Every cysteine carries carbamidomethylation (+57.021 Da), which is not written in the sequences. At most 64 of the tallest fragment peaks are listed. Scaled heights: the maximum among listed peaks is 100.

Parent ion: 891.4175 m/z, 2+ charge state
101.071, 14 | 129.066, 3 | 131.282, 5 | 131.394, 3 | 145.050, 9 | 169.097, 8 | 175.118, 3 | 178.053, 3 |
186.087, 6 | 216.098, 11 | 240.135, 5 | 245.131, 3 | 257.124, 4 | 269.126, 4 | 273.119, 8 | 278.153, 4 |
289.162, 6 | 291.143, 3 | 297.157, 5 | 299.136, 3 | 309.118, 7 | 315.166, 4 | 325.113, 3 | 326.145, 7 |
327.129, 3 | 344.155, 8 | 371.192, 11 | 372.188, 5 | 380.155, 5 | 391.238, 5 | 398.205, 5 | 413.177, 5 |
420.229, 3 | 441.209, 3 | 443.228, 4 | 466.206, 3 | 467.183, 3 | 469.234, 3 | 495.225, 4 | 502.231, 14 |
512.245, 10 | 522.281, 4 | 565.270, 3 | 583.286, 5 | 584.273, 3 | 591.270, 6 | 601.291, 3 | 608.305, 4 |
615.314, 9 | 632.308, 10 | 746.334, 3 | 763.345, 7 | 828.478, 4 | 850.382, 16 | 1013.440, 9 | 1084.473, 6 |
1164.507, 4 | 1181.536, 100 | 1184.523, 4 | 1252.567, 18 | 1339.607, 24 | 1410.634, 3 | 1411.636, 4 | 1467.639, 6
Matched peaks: 175.118 [y1 +R], 289.162 [y3 +GG], 632.308 [y8], 763.345 [y9 +M], 850.382 [y10 +S], 1013.440 [y11 +Y], 1084.473 [y12 +A], 1181.536 [y13 +P], 591.270 [y13++], 1252.567 [y14 +A], 1339.607 [y15 +S], 1410.634 [y16 +A], 1467.639 [y17 +G], 315.166 [b3 +VSQ], 372.188 [b4 +G], 443.228 [b5 +A], 601.291 [b7 +SA], 746.334 [y9-NH3], 1164.507 [y13-NH3], 169.097 [b2-H2O], 297.157 [b3-H2O], 512.245 [b6-H2O], 583.286 [b7-H2O], 584.273 [b7-NH3], 129.066 [internal GA], 186.087 [internal QG], 216.098 [internal SQ], 240.135 [internal APA], 257.124 [internal QGA], 273.119 [internal SQG], 344.155 [internal SQGA], 101.071 [immonium Q], 1411.636 [y16 13C]
Top candidate: VSQGASAPAYSMGGTGAGGR
Match confidence: very high
Mods: none
Calculated monoisotopic mass: 1780.8162 Da
Mass error: +2.4 ppm
Cleavages seen: 12 of 19
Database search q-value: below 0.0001
Protein match: Uncharacterized protein (CHLRE_12g538050v5, A0A2K3D5A7)
Residues: 370-389
Observed mass: 1780.820 Da

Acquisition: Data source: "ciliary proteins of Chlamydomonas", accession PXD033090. Origin (species): Chlamydomonas reinhardtii. Recorded for this sample: strain: 21gr (CC-1690, mt+); genotype: wild type; material: cilia. The protease here was trypsin. The instrument in this experiment was Q Exactive HF; ions were fragmented by HCD.